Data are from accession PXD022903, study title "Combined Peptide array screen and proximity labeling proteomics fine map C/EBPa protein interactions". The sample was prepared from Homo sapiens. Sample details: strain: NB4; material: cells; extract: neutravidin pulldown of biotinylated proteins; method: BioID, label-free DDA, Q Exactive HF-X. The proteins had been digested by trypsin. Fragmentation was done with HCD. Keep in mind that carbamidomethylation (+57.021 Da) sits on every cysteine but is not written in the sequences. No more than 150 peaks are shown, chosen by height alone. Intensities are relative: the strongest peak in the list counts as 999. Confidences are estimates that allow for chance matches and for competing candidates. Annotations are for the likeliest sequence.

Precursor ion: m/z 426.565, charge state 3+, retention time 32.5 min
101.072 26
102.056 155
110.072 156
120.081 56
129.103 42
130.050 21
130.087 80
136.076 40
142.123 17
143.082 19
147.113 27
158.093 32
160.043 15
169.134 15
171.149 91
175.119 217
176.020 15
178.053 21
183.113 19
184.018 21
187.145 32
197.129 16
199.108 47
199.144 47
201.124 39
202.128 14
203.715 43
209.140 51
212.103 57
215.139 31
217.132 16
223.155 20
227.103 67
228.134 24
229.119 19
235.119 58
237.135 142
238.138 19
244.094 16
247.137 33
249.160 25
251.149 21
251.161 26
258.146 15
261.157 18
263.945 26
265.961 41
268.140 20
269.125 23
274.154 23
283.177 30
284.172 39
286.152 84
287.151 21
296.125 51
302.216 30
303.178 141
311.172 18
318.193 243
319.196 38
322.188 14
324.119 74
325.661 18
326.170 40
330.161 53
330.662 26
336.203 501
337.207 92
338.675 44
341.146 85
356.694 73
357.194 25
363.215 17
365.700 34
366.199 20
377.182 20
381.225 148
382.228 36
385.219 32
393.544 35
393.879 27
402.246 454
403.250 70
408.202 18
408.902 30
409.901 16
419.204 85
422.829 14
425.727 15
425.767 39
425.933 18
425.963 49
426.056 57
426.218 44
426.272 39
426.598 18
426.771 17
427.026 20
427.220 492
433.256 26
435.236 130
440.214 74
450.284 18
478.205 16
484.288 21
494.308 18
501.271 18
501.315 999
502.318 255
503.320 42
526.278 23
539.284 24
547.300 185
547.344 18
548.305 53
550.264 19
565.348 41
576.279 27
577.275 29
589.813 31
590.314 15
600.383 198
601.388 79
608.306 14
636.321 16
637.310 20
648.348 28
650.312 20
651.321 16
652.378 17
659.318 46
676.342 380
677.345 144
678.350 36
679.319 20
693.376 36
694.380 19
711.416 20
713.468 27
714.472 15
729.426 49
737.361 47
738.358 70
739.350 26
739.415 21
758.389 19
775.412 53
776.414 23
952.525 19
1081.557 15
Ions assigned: imm(E) (102.06), imm(H) (110.07), y1-H2O (129.10), y1-NH3 (130.09), y1 (147.11), a2 (169.13), b2 (197.13), y5^2 (283.18), y2 (284.17), b3 (326.17), y3-H2O (363.22), y3 (381.23), y3 13C (382.23), y11^3 (393.54), y11^3 13C (393.88), y4 (494.31), b5 (539.28), y5 (565.35), y11^2 (589.81), y11^2 13C (590.31), b6-H2O (608.31), y6 (652.38), y7 (739.42), y9 (952.53), y10 (1081.56)
Peptide call: VPEVNSSALPHK (probable, 90%)
PTMs: none | Monoisotopic mass: 1276.6776 Da | Explained intensity: 12% | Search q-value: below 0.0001 | Protein: Nuclear factor interleukin-3-regulated protein (NFIL3, Q16649) | Observed mass: 1276.673 Da | Residues whose order the peaks leave open: V4-N5
Another precursor seems to contribute: HVVPNEVVVQR (3+), giving y1 (175.12), b2 (237.14), y2 (303.18), b3 (336.20), y3 (402.25), b4 (433.26), y4 (501.32), b5 (547.30), y5 (600.38), b6 (676.34), y6 (729.43), b7 (775.41)